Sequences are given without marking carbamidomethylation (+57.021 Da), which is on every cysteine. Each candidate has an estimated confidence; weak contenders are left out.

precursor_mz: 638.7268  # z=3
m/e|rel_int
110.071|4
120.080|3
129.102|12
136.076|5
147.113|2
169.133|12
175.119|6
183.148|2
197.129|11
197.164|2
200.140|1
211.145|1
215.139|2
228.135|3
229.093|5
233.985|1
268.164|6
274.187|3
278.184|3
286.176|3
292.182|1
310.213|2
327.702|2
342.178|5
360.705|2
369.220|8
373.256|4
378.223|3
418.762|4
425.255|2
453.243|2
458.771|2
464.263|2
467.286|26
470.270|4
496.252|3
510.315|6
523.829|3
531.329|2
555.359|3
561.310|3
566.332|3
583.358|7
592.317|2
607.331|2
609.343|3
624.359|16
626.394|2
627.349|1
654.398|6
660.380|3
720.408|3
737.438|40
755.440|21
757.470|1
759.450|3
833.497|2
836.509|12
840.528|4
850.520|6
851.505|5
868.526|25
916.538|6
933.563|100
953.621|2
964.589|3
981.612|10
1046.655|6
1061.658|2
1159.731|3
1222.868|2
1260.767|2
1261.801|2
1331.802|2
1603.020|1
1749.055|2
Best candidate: KINNIATLLPVLNHVVR
Est. probability: 99%
Formula: C87H152N26O22; Mass error: +0.6 ppm; Observed mass: 1913.159 Da; Order not fixed by the main ion series: K1-N4
Fragment assignments: imm(H) (110.07), PV-CO internal (169.13), y(1)+ (175.12), LP-CO internal (183.15), PV internal (197.13), IN-CO internal (200.14), LP internal (211.15), TL internal (215.14), IN internal (228.14), NN internal (229.09), IAT-H2O internal (268.16), y(2)+ (274.19), IAT internal (286.18), b(5)++ (292.18), LPV internal (310.21), b(6)++ (327.70), INN internal (342.18), y(6)-NH3++ (360.71), y(6)++ (369.22), y(3)+ (373.26), b(7)++ (378.22), y(7)++ (418.76), b(4)-NH3+ (453.24), y(8)-NH3++ (458.77), VLNH internal (464.26), y(8)++ (467.29), b(4)+ (470.27), y(4)+ (510.32), y(9)++ (523.83), b(10)-NH3++ (531.33), a(5)+ (555.36), PVLNH internal (561.31), b(5)-NH3+ (566.33), b(5)+ (583.36), y(5)-NH3+ (607.33), y(5)+ (624.36), a(6)+ (626.39), b(6)+ (654.40), PVLNHV internal (660.38), y(6)-NH3+ (720.41), y(6)+ (737.44), b(7)+ (755.44), y(7)+ (836.51), a(8)+ (840.53), b(8)-H2O+ (850.52), b(8)-NH3+ (851.51), b(8)+ (868.53), y(8)-NH3+ (916.54), y(8)+ (933.56), a(9)+ (953.62), b(9)-NH3+ (964.59), b(9)+ (981.61), y(9)+ (1046.66), y(10)+ (1159.73), y(11)+ (1260.77), y(12)+ (1331.80)

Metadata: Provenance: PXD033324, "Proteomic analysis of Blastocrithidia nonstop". The proteins had been digested by trypsin. Acquired on LTQ Orbitrap Elite with HCD.